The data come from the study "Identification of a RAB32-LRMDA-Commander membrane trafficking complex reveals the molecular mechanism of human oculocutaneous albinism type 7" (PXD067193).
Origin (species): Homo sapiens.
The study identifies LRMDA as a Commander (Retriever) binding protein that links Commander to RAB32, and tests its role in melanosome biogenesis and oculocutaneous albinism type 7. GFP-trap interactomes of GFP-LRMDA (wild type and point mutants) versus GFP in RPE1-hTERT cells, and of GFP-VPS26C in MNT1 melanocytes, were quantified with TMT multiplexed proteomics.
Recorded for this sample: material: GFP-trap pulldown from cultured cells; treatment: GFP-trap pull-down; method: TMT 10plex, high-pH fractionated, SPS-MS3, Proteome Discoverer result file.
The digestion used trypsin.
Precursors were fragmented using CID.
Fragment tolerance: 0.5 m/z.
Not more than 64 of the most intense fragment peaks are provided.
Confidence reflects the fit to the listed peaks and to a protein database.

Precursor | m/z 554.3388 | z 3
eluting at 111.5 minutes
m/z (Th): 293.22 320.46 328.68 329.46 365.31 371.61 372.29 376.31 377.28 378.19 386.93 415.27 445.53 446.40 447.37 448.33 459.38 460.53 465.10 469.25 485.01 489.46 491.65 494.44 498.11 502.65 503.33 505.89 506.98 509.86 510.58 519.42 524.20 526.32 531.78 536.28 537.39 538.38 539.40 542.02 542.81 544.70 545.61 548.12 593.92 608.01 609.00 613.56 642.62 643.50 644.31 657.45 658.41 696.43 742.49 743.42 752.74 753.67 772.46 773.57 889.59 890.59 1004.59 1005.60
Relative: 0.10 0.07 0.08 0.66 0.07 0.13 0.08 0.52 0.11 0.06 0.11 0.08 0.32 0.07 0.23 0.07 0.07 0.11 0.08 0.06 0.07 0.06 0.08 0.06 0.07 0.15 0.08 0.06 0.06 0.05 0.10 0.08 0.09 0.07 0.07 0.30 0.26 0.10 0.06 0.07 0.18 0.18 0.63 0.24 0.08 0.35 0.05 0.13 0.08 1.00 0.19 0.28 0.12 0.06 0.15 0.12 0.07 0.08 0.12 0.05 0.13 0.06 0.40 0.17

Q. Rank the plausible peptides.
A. [+229.1629]-TALQVFDPLAK[+229.1629], probability 99%

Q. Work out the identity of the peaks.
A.
m/z 329.46: y4 2+
m/z 376.31: y1
m/z 377.28: y1 iso1
m/z 386.93: y5 2+
m/z 445.53: b6 2+
m/z 447.37: y2
m/z 448.33: y2 iso1
m/z 460.53: y6 2+
m/z 509.86: y7 2+
m/z 608.01: b9 2+
m/z 643.50: b10 2+ or b4
m/z 657.45: y4
m/z 658.41: y4 iso1
m/z 742.49: b5
m/z 772.46: y5
m/z 773.57: y5 iso1
m/z 889.59: b6
m/z 890.59: b6 iso1
m/z 1004.59: b7
m/z 1005.60: b7 iso1

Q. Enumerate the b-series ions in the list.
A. b5, b6, b7 and b9.

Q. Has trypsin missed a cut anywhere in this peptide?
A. Missed sites: 0.